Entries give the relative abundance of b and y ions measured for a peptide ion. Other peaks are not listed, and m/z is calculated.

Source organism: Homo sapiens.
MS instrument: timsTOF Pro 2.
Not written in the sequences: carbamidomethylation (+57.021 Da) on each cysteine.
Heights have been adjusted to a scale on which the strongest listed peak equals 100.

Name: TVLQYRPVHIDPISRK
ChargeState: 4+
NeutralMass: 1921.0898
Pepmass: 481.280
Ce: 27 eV
MZ: [861.4941, 581.3406, 300.6950, 600.3828, 804.9521, 710.3908, 442.2660, 957.5516, 715.4097, 740.9228, 965.5527, 390.2459, 828.4938, 659.3911, 503.3300]
y: [100.0, 93.5, 91.1, 84.6, 79.7, 76.4, 74.8, 74.0, 69.9, 67.5, 61.8, 61.0, 59.3, 57.7, 51.2]
annotation: ["y14(2+)", "y10(2+)", "y5(2+)", "y5", "y13(2+)", "b12(2+)", "b4", "b8", "y6", "y12(2+)", "y8", "y3", "y7", "y11(2+)", "y4"]

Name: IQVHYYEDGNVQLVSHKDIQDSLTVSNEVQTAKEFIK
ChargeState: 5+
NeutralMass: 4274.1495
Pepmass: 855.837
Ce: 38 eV
MZ: [659.8068, 797.4278, 853.9698, 407.2653, 746.9039, 723.8361, 1019.0286, 204.1363, 341.2183, 524.7404, 897.4858, 780.3781, 1105.4949, 610.2726, 735.4399, 653.8537, 536.3079, 664.4028, 697.3698, 478.2773, 954.9993, 1120.0608, 532.3110, 836.4876, 242.1499, 1048.4734, 1219.5378, 641.3406, 1006.0052, 804.4039, 1492.8005, 1063.6146, 1133.0841, 1318.6062, 964.5462, 1285.1195]
y: [100.0, 75.7, 72.1, 67.1, 63.5, 61.7, 60.8, 58.1, 56.7, 55.9, 50.0, 49.1, 48.2, 46.4, 45.9, 45.0, 44.6, 44.6, 44.6, 43.2, 42.8, 41.9, 39.2, 38.7, 36.5, 36.5, 36.0, 35.1, 34.7, 34.2, 31.1, 23.4, 23.0, 19.8, 18.9, 18.5]
annotation: ["b11(2+)", "y14(2+)", "y15(2+)", "y3", "y13(2+)", "b12(2+)", "y18(2+)", "y3(2+)", "b3", "b8(2+)", "y16(2+)", "b13(2+)", "b9", "b10(2+)", "y6", "y11(2+)", "y4", "y5", "y12(2+)", "b4", "y17(2+)", "b19(2+)", "y9(2+)", "y7", "b2", "b8", "b10", "b5", "b17(2+)", "b6", "y13", "y9", "y20(2+)", "b11", "y8", "b22(2+)"]

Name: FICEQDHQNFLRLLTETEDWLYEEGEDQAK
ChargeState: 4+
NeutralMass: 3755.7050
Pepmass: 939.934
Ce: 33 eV
MZ: [647.2995, 1068.4480, 905.3847, 534.7277, 776.3421, 461.2354, 1288.5974, 591.2697, 684.3093, 1195.5577, 1138.0442, 346.2085, 1181.5321, 851.4119, 421.1904, 453.1960, 590.2780, 218.1499, 1555.7136, 741.8228, 1345.1394, 794.8699, 907.9540, 1491.1924, 958.4778, 1022.9991, 1073.5229, 678.2916, 1426.6710]
y: [100.0, 61.3, 60.7, 58.7, 44.4, 37.2, 33.8, 28.0, 27.7, 27.5, 26.2, 25.9, 24.7, 24.0, 22.8, 21.2, 19.9, 19.2, 19.2, 15.4, 14.9, 14.1, 13.8, 12.4, 11.4, 11.4, 10.7, 8.3, 6.3]
annotation: ["y6", "y9", "y8", "y9(2+)", "y7", "y4", "b20(2+)", "y10(2+)", "y11(2+)", "b19(2+)", "b18(2+)", "y3", "y10", "b13(2+)", "b3", "y8(2+)", "y5", "y2", "b24(2+)", "y12(2+)", "b21(2+)", "b12(2+)", "b14(2+)", "b23(2+)", "b15(2+)", "b16(2+)", "b17(2+)", "b5", "b22(2+)"]

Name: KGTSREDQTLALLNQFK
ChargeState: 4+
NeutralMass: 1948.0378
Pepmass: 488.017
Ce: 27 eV
MZ: [502.2438, 594.3044, 645.8563, 536.2827, 387.6907, 558.7858, 762.4509, 833.4880, 1003.4803, 451.7200, 710.3776, 764.4099, 649.3668, 294.1812, 1187.6014, 422.2398, 774.3741, 902.4326, 946.5720, 650.8464, 588.3428]
y: [100.0, 94.6, 56.7, 56.0, 51.3, 50.2, 44.4, 44.1, 41.8, 41.4, 41.4, 39.5, 37.2, 36.4, 30.6, 29.5, 26.8, 24.9, 22.6, 21.8, 17.6]
annotation: ["b9(2+)", "b11(2+)", "y11(2+)", "y4", "b7(2+)", "b10(2+)", "y6", "y7", "b9", "b8(2+)", "y12(2+)", "b14(2+)", "y5", "y2", "b11", "y3", "b7", "b8", "y8", "b12(2+)", "y10(2+)"]

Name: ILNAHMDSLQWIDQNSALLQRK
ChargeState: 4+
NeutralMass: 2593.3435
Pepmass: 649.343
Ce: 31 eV
MZ: [736.4044, 586.8228, 882.4138, 529.3093, 643.3647, 800.4337, 544.3566, 498.2526, 329.2239, 958.0052, 1023.5255, 562.2819, 833.4063, 657.4406, 364.7425, 815.5098, 655.3215, 441.7105, 929.5527, 680.3549, 431.2725, 1057.6113, 1123.5564, 728.4777, 549.3143, 1285.7223, 1127.5735, 1471.8016, 1309.6357, 1172.6382, 995.4979, 769.3770, 890.4278, 795.3818]
y: [100.0, 76.5, 42.2, 34.1, 30.0, 30.0, 27.1, 26.9, 25.2, 25.0, 24.4, 24.1, 23.5, 20.7, 20.5, 20.3, 20.0, 19.8, 19.8, 19.2, 15.3, 15.3, 13.8, 13.4, 11.2, 10.6, 9.7, 8.0, 6.9, 6.0, 4.5, 4.3, 4.3, 2.6]
annotation: ["y12(2+)", "y10(2+)", "b8", "y9(2+)", "y11(2+)", "y13(2+)", "y4", "b9(2+)", "y5(2+)", "y16(2+)", "y17(2+)", "b10(2+)", "b14(2+)", "y5", "y6(2+)", "y7", "b11(2+)", "b8(2+)", "y8", "b6", "y3", "y9", "b10", "y6", "b5", "y11", "y19(2+)", "y12", "b11", "y10", "b9", "b13(2+)", "b15(2+)", "b7"]

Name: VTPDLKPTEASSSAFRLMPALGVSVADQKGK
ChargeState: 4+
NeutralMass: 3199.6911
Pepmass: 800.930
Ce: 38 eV
MZ: [1110.5939, 900.9781, 1050.5433, 1135.5961, 832.4523, 1052.5623, 1107.0853, 944.5273, 575.3148, 494.7747, 988.5422, 1031.5593, 745.4203, 646.3519, 1228.6464, 1274.1654, 1435.2418, 931.5208]
y: [100.0, 90.1, 86.6, 68.3, 65.5, 64.8, 64.8, 59.9, 53.5, 52.1, 46.5, 39.4, 37.3, 36.6, 32.4, 32.4, 30.3, 14.8]
annotation: ["y22(2+)", "b17(2+)", "b20(2+)", "b22(2+)", "y8", "b10", "b21(2+)", "y18(2+)", "y5", "y10(2+)", "y10", "y20(2+)", "y7", "y6", "b24(2+)", "y25(2+)", "b28(2+)", "y9"]

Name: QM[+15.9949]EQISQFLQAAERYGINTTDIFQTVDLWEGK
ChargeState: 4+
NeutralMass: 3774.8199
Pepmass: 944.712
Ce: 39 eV
MZ: [333.1768, 533.2025, 747.3672, 1351.1499, 1005.4911, 883.9334, 1277.6157, 920.4384, 538.2745, 611.8088, 1062.5126, 948.9491, 1163.5603, 668.3508, 1228.6083, 519.2562, 1050.5178, 947.4833, 1113.0364, 632.3402, 846.4356, 1320.6252, 1264.1268, 1222.6102, 1008.4455, 1572.7507, 646.2865, 1450.7213, 1335.6943, 1121.5295, 1249.5881, 861.3771, 1221.0737, 1075.5419]
y: [100.0, 98.7, 84.7, 82.2, 80.9, 79.0, 73.2, 71.3, 70.7, 68.8, 67.5, 66.9, 65.6, 65.0, 63.0, 59.9, 59.9, 59.2, 51.6, 50.3, 50.3, 50.3, 48.4, 47.1, 43.3, 36.9, 32.5, 29.9, 28.7, 26.8, 26.8, 26.1, 22.9, 12.1]
annotation: ["y3", "b4", "y6", "b23(2+)", "b17(2+)", "y15(2+)", "b22(2+)", "b15(2+)", "y9(2+)", "y10(2+)", "b18(2+)", "b16(2+)", "b20(2+)", "y11(2+)", "y21(2+)", "y4", "y18(2+)", "y8", "b19(2+)", "y5", "y7", "b11", "y22(2+)", "y10", "b8", "b27(2+)", "b5", "y12", "y11", "b9", "b10", "b7", "b21(2+)", "y9"]

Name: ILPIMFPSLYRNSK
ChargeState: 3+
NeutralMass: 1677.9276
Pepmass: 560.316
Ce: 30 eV
MZ: [726.8870, 678.3607, 621.8186, 556.2984, 482.7642, 1242.6300, 723.4023, 964.5211, 780.4363, 1111.5895]
y: [100.0, 98.8, 80.5, 65.5, 54.6, 48.3, 47.1, 41.9, 38.5, 7.5]
annotation: ["y12(2+)", "y11(2+)", "y10(2+)", "y9(2+)", "y8(2+)", "y10", "b12(2+)", "y8", "y6", "y9"]

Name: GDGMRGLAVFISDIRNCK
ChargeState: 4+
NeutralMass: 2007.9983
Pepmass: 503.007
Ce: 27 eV
MZ: [446.7189, 577.2875, 576.7952, 626.3293, 758.3614, 503.2609, 403.2029, 379.6843, 690.3716, 661.8479, 1152.5830, 718.3900, 805.3985, 1005.5146, 687.3243, 892.4305, 857.4298, 1004.4982]
y: [100.0, 92.6, 85.8, 62.9, 62.4, 58.0, 56.8, 55.6, 51.2, 46.3, 45.1, 38.3, 38.3, 37.6, 35.2, 35.2, 32.1, 17.3]
annotation: ["y7(2+)", "y4", "y9(2+)", "y10(2+)", "b8", "y8(2+)", "y6(2+)", "b8(2+)", "y5", "y11(2+)", "y9", "y12(2+)", "y6", "y8", "b7", "y7", "b9", "b10"]

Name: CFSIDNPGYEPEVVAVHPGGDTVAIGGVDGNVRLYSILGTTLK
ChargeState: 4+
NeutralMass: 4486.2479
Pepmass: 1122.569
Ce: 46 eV
MZ: [1355.7297, 767.9512, 988.5624, 957.9382, 395.1384, 737.2923, 1287.2003, 1124.1390, 1054.4298, 508.2224, 1183.4724, 623.2494, 891.3665]
y: [100.0, 95.8, 90.9, 85.1, 74.4, 70.3, 70.3, 65.3, 56.2, 54.5, 48.8, 47.1, 34.7]
annotation: ["y27(2+)", "y14(2+)", "y19(2+)", "b17(2+)", "b3", "b6", "y26(2+)", "y22(2+)", "b9", "b4", "b10", "b5", "b8"]

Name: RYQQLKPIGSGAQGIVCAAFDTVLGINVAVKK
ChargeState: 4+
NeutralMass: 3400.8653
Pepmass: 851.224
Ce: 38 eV
MZ: [650.3621, 471.3108, 799.4441, 514.3060, 742.9020, 828.5302, 614.8435, 1000.0308, 320.1717, 941.6143, 1231.1365, 1073.5649, 1052.0852, 771.5087, 817.4679, 1287.6785, 903.0031, 1171.6582, 848.9783, 714.3913, 702.4165, 1084.6262, 445.3133, 988.0559, 374.2762, 964.5122, 1188.1412, 1484.7969, 1040.6826, 1131.0784, 1316.1892, 1514.8055, 689.3729, 1181.6023, 1429.7527, 658.4246, 1256.7573, 1087.6038, 1141.7303, 853.4689, 1293.2096]
y: [100.0, 89.0, 82.1, 81.4, 80.7, 80.7, 74.5, 74.5, 72.4, 72.4, 72.4, 69.7, 68.9, 67.6, 65.5, 64.8, 64.2, 64.2, 62.7, 60.7, 60.0, 57.9, 55.9, 55.9, 55.2, 55.2, 54.5, 46.9, 44.8, 43.5, 41.4, 41.4, 40.7, 39.3, 36.5, 34.5, 34.5, 33.8, 25.5, 15.2, 6.2]
annotation: ["b12(2+)", "y9(2+)", "b15(2+)", "b8(2+)", "b14(2+)", "y8", "b11(2+)", "b19(2+)", "b2", "y9", "b23(2+)", "b20(2+)", "y20(2+)", "y7", "b6", "b24(2+)", "y17(2+)", "b10", "b16(2+)", "b13(2+)", "y13(2+)", "b9", "y4", "y19(2+)", "y3", "b18(2+)", "y24(2+)", "b14", "y10", "b21(2+)", "b25(2+)", "b29(2+)", "b5", "b22(2+)", "b27(2+)", "y6", "y12", "y21(2+)", "y11", "y16(2+)", "y26(2+)"]

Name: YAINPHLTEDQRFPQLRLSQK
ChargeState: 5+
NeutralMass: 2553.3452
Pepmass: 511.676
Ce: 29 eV
MZ: [636.8804, 577.7775, 475.2875, 822.9445, 873.4683, 998.5398, 700.9097, 930.0103, 462.2347, 558.8298, 758.4232, 275.1714, 1116.6525]
y: [100.0, 83.6, 79.8, 75.4, 70.2, 66.4, 57.5, 56.7, 50.7, 47.8, 44.0, 41.8, 19.4]
annotation: ["y10(2+)", "b10(2+)", "y4", "y13(2+)", "y14(2+)", "y16(2+)", "y11(2+)", "y15(2+)", "b4", "y9(2+)", "y12(2+)", "y2", "y9"]

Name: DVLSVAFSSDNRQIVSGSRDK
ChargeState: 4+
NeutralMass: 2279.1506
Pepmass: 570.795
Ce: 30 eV
MZ: [883.9426, 649.3264, 774.8899, 933.4769, 848.4241, 732.3926, 906.4567, 431.2431, 630.3444, 328.1867, 562.2944, 976.9929, 731.3738, 514.2871, 687.8578, 766.8888, 748.3948, 1021.4836, 415.2187, 861.4789, 989.5374, 573.3229]
y: [100.0, 72.6, 59.3, 37.1, 31.0, 26.6, 26.0, 24.6, 24.6, 24.4, 24.4, 24.4, 21.4, 19.3, 18.8, 18.2, 17.9, 17.9, 15.5, 14.5, 4.2, 2.0]
annotation: ["y16(2+)", "y6", "y14(2+)", "y17(2+)", "y15(2+)", "b7", "b9", "y8(2+)", "y11(2+)", "b3", "y5", "y18(2+)", "y13(2+)", "b5", "y12(2+)", "b14(2+)", "y7", "b10", "b4", "y8", "y9", "y10(2+)"]